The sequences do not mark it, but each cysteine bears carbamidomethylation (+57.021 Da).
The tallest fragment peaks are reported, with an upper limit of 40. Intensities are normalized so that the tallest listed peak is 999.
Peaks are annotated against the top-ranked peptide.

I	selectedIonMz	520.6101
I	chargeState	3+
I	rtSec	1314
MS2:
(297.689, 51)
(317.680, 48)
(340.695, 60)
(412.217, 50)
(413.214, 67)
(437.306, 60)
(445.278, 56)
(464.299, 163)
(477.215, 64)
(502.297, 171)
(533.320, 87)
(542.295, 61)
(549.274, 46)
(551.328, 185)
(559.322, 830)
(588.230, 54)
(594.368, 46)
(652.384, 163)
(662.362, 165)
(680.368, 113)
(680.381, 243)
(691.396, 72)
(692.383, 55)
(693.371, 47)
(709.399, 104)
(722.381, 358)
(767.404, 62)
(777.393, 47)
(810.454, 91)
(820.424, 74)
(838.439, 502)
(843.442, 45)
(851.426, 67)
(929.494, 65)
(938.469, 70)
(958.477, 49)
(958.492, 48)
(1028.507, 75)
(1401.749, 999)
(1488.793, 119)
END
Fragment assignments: 445.278 y4 | 502.297 y5 +G | 559.322 y6 +G | 722.381 y7 +Y | 851.426 y8 +E | 938.469 y9 +S | 1401.749 y13 | 1488.793 y14 +S | 709.399 b7 | 838.439 b8 +E | 542.295 y6-NH3 | 691.396 b7-H2O | 692.383 b7-NH3 | 820.424 b8-H2O | 549.274 b11-H2O++ | 464.299 int PRPI | 551.328 int PRPIS
Shortlist: {"ASPRPISEYGGAQVK": "very strong"}
Modifications: none
Molecular formula: C68H110N20O22
Intensity explained: 69%
Cleavages seen: 8 of 14
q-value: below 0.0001
Organism: Caulobacter vibrioides
Precursor neutral mass: 1558.808 Da
Order taken from the database: P3-I6, A12-K15

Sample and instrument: Material from Caulobacter vibrioides NA1000 was analysed. Sample details: strain: NA1000; material: whole cells. The digesting enzyme was trypsin. The measurements were made on timsTOF Pro.